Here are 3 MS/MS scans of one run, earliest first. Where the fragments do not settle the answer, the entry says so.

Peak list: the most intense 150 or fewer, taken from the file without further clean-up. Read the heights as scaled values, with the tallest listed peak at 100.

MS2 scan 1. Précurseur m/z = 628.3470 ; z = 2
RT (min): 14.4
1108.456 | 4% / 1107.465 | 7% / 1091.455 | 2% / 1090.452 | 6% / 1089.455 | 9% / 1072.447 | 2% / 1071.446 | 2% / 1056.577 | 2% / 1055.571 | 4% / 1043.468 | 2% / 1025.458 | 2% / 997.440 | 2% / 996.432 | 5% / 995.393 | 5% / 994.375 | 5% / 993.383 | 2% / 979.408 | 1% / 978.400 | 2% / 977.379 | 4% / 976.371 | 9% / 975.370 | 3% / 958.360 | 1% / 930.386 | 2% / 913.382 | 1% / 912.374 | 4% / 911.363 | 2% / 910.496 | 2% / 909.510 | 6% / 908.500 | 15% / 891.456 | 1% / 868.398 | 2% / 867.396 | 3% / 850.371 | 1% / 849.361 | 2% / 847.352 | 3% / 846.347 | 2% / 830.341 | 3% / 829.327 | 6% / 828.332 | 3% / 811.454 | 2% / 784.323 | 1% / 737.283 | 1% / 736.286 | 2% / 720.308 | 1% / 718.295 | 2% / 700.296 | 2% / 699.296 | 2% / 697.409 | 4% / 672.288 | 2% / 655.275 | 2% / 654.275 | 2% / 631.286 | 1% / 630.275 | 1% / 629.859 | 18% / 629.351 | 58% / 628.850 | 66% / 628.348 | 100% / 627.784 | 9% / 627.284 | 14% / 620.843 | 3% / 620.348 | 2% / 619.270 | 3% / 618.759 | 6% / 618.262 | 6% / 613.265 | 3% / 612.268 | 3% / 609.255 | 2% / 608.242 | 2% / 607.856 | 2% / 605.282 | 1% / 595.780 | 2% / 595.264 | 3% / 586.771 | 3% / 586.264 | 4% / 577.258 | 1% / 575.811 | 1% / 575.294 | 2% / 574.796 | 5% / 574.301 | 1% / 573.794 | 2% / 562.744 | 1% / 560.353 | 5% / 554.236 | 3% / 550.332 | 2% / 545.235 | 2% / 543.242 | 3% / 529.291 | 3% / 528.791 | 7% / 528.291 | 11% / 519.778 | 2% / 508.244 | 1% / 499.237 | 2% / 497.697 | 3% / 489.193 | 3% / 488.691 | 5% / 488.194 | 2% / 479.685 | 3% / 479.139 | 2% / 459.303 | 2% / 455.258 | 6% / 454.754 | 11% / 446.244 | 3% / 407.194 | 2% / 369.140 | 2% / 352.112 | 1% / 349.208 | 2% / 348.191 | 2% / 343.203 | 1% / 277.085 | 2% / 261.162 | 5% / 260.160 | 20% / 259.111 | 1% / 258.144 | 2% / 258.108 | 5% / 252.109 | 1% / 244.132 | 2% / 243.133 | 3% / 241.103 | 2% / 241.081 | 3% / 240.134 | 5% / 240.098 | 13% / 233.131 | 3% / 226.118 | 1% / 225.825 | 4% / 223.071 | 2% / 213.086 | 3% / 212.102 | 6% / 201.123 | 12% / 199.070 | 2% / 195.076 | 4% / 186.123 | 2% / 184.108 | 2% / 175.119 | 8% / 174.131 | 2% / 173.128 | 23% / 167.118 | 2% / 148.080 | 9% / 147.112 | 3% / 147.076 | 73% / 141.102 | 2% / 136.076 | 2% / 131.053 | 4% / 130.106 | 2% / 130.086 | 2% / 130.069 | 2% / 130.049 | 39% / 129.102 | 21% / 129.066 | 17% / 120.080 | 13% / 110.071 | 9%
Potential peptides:
1. TVFPNHTVK(cam)R: favoured
Precursor neutral mass: 1254.679 Da
Fragment assignments: [(628.348, "p++"), (628.850, "p++ isotope"), (629.351, "p++ 2nd isotope"), (173.128, "a(2)+"), (908.500, "y(7)+"), (120.080, "immonium F"), (201.123, "b(2)+"), (528.291, "y(8)++"), (454.754, "y(7)++"), (110.071, "immonium H"), (175.119, "y(1)+"), (528.791, "y(8)++ isotope"), (455.258, "y(7)++ isotope"), (909.510, "y(7)+ isotope"), (560.353, "y(4)+"), (1055.571, "y(8)+"), (697.409, "y(5)+"), (446.244, "y(7)-NH3++"), (529.291, "y(8)++ 2nd isotope"), (349.208, "y(5)++"), (1056.577, "y(8)+ isotope"), (811.454, "y(6)+"), (459.303, "y(3)+"), (174.131, "a(2)+ isotope"), (519.778, "y(8)-NH3++"), (348.191, "b(3)+")]

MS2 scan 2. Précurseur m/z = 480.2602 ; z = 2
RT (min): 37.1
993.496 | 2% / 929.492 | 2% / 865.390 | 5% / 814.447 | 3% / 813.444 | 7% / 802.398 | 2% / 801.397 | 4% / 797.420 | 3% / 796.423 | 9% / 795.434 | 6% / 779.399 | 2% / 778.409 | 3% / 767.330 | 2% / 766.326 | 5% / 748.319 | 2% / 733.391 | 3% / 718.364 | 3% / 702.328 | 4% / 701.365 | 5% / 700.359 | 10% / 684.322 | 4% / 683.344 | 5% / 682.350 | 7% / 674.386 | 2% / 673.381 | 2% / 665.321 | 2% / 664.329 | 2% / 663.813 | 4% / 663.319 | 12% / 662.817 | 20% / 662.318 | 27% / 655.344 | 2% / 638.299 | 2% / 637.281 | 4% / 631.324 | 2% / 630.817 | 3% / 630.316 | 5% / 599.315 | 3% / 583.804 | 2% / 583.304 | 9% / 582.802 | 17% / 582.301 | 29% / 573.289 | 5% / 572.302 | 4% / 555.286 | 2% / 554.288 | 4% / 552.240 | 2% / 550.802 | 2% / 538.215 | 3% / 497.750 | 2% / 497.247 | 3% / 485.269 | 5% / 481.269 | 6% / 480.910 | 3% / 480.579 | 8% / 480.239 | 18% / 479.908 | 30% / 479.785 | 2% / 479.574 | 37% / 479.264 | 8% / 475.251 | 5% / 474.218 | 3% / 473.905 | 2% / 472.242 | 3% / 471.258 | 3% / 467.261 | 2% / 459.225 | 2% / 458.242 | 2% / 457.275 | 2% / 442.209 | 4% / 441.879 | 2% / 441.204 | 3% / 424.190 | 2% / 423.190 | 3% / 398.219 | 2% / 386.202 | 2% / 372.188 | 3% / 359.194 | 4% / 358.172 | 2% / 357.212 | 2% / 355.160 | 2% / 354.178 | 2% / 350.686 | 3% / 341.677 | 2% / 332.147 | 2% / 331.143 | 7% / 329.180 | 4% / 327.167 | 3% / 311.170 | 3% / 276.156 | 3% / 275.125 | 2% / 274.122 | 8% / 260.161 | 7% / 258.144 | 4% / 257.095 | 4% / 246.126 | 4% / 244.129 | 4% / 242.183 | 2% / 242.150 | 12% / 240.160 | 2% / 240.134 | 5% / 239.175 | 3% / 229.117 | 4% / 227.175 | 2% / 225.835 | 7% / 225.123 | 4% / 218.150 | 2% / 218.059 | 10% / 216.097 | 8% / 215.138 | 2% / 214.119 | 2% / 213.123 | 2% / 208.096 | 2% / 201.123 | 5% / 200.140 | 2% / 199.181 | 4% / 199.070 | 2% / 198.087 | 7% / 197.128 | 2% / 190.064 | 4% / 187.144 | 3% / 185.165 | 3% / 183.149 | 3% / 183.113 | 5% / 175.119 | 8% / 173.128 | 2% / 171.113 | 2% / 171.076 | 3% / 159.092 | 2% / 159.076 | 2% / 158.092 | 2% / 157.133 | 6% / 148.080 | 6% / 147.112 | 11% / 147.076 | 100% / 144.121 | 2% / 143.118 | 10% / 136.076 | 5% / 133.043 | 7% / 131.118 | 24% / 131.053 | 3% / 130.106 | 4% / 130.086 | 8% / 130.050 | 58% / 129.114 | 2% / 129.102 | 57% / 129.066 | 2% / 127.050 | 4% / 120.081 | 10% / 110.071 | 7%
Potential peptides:
1. LQSGVNTLQ: secure
Modified residues: none
Molecular formula: C40H70N12O15
Calculated monoisotopic mass: 958.5084 Da
Species: Homo sapiens
Precursor neutral mass: 958.506 Da
Order not fixed by the main ion series: L1-Q2
Fragment assignments: [(147.076, "y(1)+"), (130.050, "y(1)-NH3+"), (242.150, "b(2)+"), (700.359, "b(7)+"), (796.423, "b(8)-NH3+"), (260.161, "y(2)+"), (813.444, "b(8)+"), (682.350, "b(7)-H2O+"), (795.434, "b(8)-H2O+"), (148.080, "y(1)+ isotope"), (683.344, "b(7)-NH3+"), (485.269, "b(5)+"), (701.365, "b(7)+ isotope"), (475.251, "y(4)+"), (244.129, "int SGV"), (225.123, "b(2)-NH3+"), (329.180, "b(3)+"), (131.053, "y(1)-NH3+ isotope"), (599.315, "b(6)+"), (311.170, "b(3)-H2O+"), (797.420, "b(8)-NH3+ isotope"), (471.258, "p-H2O++"), (718.364, "y(7)+"), (814.447, "b(8)+ isotope"), (372.188, "int QSGV"), (358.172, "int SGVN"), (386.202, "b(4)+"), (467.261, "b(5)-H2O+"), (129.066, "y(1)-H2O+"), (457.275, "a(5)+")]

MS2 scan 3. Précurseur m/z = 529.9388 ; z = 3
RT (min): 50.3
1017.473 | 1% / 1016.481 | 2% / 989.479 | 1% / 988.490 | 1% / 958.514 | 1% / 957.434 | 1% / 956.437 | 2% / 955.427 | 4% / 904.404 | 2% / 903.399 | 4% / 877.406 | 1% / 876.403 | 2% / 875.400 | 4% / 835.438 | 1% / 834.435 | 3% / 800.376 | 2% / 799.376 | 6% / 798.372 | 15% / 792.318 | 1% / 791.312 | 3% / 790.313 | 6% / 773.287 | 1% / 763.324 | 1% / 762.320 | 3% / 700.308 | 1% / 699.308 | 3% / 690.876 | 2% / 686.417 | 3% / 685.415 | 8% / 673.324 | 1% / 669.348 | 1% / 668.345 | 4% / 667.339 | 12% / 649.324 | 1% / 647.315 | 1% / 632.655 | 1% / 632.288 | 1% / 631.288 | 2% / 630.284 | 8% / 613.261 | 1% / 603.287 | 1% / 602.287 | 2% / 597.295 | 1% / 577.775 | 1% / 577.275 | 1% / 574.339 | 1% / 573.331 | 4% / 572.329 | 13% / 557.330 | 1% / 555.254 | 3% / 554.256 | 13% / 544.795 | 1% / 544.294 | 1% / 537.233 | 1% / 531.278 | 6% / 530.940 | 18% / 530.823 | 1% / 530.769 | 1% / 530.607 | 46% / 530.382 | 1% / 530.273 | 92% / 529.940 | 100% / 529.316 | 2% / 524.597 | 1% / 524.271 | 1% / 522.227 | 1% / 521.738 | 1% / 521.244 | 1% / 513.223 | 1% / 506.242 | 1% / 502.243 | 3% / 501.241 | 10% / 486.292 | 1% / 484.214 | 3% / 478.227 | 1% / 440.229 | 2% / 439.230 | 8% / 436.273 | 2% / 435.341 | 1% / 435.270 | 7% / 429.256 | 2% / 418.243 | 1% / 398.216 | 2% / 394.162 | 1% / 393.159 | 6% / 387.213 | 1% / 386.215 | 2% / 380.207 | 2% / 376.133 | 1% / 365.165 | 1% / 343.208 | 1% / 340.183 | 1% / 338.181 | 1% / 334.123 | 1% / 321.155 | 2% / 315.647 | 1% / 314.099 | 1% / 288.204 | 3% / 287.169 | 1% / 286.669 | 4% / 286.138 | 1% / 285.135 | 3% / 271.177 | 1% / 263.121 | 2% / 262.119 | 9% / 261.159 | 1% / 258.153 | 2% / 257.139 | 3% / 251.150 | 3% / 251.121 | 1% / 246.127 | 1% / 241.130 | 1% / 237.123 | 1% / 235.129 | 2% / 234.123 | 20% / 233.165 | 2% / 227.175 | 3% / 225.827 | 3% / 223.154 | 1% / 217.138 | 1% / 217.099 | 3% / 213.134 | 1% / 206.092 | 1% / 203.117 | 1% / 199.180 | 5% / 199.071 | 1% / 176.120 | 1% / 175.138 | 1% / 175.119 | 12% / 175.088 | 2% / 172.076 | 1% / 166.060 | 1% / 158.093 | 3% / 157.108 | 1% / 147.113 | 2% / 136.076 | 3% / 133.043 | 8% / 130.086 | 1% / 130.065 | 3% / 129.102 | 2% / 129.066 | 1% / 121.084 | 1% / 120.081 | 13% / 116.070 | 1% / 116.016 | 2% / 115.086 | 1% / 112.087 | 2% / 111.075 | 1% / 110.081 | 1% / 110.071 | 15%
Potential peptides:
1. RTQDEC(cam)ILHFLR: secure
Modified residues: carbamidomethylation on C6
Molecular formula: C68H110N22O20S
Calculated monoisotopic mass: 1586.7987 Da
Precursor neutral mass: 1586.795 Da
Order not fixed by the main ion series: R1-T2
Fragment assignments: [(529.940, "p+++"), (530.273, "p+++ isotope"), (530.607, "p+++ 2nd isotope"), (530.940, "p+++ 3rd isotope"), (110.071, "immonium H"), (120.081, "immonium F"), (572.329, "y(4)+"), (175.119, "y(1)+"), (501.241, "b(4)+"), (630.284, "b(5)+"), (685.415, "y(5)+"), (133.043, "immonium C(cam)"), (435.270, "y(3)+"), (790.313, "b(6)+"), (573.331, "y(4)+ isotope"), (875.400, "a(7)+"), (286.669, "y(4)++"), (903.399, "b(7)+"), (484.214, "b(4)-NH3+"), (288.204, "y(2)+"), (762.320, "a(6)+"), (502.243, "b(4)+ isotope"), (686.417, "y(5)+ isotope"), (158.093, "y(1)-NH3+"), (791.312, "b(6)+ isotope"), (602.287, "a(5)+"), (631.288, "b(5)+ isotope"), (876.403, "a(7)+ isotope"), (386.215, "b(3)+"), (1016.481, "b(8)+"), (398.216, "int LHF"), (112.087, "immonium R-NH3"), (436.273, "y(3)+ isotope"), (904.404, "b(7)+ isotope"), (258.153, "b(2)+"), (577.275, "b(9)++"), (287.169, "y(4)++ isotope"), (418.243, "y(3)-NH3+"), (988.490, "a(8)+"), (271.177, "y(2)-NH3+"), (763.324, "a(6)+ isotope"), (315.647, "b(5)++"), (121.084, "immonium F isotope"), (792.318, "b(6)+ 2nd isotope"), (613.261, "b(5)-NH3+"), (251.121, "b(4)++"), (524.271, "p-NH3+++"), (157.108, "y(1)-H2O+"), (544.294, "y(8)++"), (343.208, "y(5)++"), (603.287, "a(5)+ isotope"), (877.406, "a(7)+ 2nd isotope"), (577.775, "b(9)++ isotope"), (958.514, "y(7)+"), (241.130, "b(2)-NH3+"), (574.339, "y(4)+ 2nd isotope"), (773.287, "b(6)-NH3+"), (176.120, "y(1)+ isotope"), (111.075, "immonium H isotope"), (544.795, "y(8)++ isotope"), (632.288, "b(5)+ 2nd isotope")]

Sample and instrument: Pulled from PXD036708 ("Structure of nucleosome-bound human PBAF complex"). Species of origin: Homo sapiens. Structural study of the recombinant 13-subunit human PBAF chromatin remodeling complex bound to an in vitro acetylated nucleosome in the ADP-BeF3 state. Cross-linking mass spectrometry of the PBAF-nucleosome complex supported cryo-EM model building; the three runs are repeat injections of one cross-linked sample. Proteins were proteolysed with trypsin. Data were collected with HCD fragmentation on Q Exactive.